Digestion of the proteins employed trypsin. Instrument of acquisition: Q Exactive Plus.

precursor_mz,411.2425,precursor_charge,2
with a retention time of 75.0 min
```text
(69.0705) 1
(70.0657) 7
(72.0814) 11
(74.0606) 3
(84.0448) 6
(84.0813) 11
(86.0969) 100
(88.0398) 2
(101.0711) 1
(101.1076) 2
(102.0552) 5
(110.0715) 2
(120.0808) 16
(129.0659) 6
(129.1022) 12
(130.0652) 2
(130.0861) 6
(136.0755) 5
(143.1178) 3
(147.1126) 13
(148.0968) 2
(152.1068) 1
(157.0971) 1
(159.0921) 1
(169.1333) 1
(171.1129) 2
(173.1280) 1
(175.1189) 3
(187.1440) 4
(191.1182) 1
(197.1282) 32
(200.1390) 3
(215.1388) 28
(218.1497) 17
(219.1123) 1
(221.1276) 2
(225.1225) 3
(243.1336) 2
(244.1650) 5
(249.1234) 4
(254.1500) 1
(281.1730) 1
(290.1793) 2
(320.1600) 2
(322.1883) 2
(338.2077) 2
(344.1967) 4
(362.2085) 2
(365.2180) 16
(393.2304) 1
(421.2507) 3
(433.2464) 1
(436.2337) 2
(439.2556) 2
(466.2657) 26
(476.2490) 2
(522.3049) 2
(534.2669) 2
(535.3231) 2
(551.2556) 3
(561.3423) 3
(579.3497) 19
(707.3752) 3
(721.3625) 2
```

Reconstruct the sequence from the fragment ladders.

The precursor at m/z 411.2425 with charge 2+ has a neutral mass of 820.470 Da.

For the y series, read from the C-terminus and start from water plus a proton (19.018):
y1 147.1126: +128.0948 = K
y2 218.1497: +71.0371 = A
y3 365.2180: +147.0683 = F
y4 466.2657: +101.0477 = T
y5 579.3497: +113.0840 = L/I
MH+ - last y ion: 242.13 = maybe E + L/I, or K + N; order not shown

From these steps alone: [242.13 Da]LTFAK. Mass does not tell L from I, so L stands for either.

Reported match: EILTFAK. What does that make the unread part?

- EI: calculated 242.127, observed 242.13
Whole peptide: calculated 820.469 Da, measured 820.470.

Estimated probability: 0.99
Identified fragments: y1 +K at 147.11, y2 +A at 218.15, y3 +F at 365.22, y4 +T at 466.27, y5 +L at 579.35, y5++ at 290.18, b2 +EI at 243.13, y1-H2O at 129.10, y1-NH3 at 130.09, y2-H2O at 200.14, y5-H2O at 561.34, y5-H2O++ at 281.17, b2-H2O at 225.12, b3-H2O at 338.21, b4-H2O at 439.26, a1 at 102.06, a2 at 215.14, internal FA-CO at 191.12, internal FA at 219.11, internal TF-CO at 221.13, internal TF at 249.12, internal TFA at 320.16, internal LTF-H2O at 344.20, internal LTF at 362.21, internal LTFA at 433.25, T immonium at 74.06, E-H2O immonium at 84.04, K-NH3 immonium at 84.08, L/I immonium at 86.10, K immonium at 101.11, F immonium at 120.08